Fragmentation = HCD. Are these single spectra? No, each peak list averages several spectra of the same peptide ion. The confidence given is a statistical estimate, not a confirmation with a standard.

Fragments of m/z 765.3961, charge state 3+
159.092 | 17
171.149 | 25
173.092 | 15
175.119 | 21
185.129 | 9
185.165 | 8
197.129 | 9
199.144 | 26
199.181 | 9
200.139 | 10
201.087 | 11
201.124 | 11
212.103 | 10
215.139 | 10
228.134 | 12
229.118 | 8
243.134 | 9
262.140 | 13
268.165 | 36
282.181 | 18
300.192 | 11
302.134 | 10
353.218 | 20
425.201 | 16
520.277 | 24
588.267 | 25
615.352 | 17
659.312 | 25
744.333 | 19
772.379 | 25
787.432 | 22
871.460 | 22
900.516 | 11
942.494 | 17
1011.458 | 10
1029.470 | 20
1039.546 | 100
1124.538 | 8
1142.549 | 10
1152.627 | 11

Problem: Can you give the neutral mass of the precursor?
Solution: With 1.00728 as the proton mass, (m/z − 1.00728) × 3 = 2293.166 Da.

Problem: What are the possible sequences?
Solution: {"VVTAPTN[Deamidated]GAC[Carbamidomethyl]GIIPAVLAYYDK": "99%"}

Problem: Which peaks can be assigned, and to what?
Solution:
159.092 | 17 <unassigned>
171.149 | 25 <a2>
173.092 | 15 <internal TA>
175.119 | 21 <unassigned>
185.129 | 9 <internal LA>
185.165 | 8 <unassigned>
197.129 | 9 <unassigned>
199.144 | 26 <b2>
199.181 | 9 <unassigned>
200.139 | 10 <unassigned>
201.087 | 11 <unassigned>
201.124 | 11 <internal VT>
212.103 | 10 <unassigned>
215.139 | 10 <unassigned>
228.134 | 12 <unassigned>
229.118 | 8 <unassigned>
243.134 | 9 <unassigned>
262.140 | 13 <y2>
268.165 | 36 <internal PAV>
282.181 | 18 <b3-H2O>
300.192 | 11 <b3>
302.134 | 10 <unassigned>
353.218 | 20 <b4-H2O>
425.201 | 16 <y3>
520.277 | 24 <y9++>
588.267 | 25 <y4>
615.352 | 17 <internal PAVLAY>
659.312 | 25 <unassigned>
744.333 | 19 <unassigned>
772.379 | 25 <y6>
787.432 | 22 <unassigned>
871.460 | 22 <y7>
900.516 | 11 <unassigned>
942.494 | 17 <y8>
1011.458 | 10 <b11-H2O>
1029.470 | 20 <b11>
1039.546 | 100 <y9>
1124.538 | 8 <b12-H2O>
1142.549 | 10 <b12>
1152.627 | 11 <y10>

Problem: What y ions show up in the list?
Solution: y2, y3, y4, y6, y7, y8, y9 and y10.

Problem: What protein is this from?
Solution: L-serine dehydratase 2 (sdaB, P30744), residues 281 to 302; the same sequence is also encoded elsewhere (other genes: 1).

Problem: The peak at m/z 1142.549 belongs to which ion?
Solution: m/z 1142.549 is identified as b12, representing the first 12 residues (VVTAPTNGACGI), charge 1+.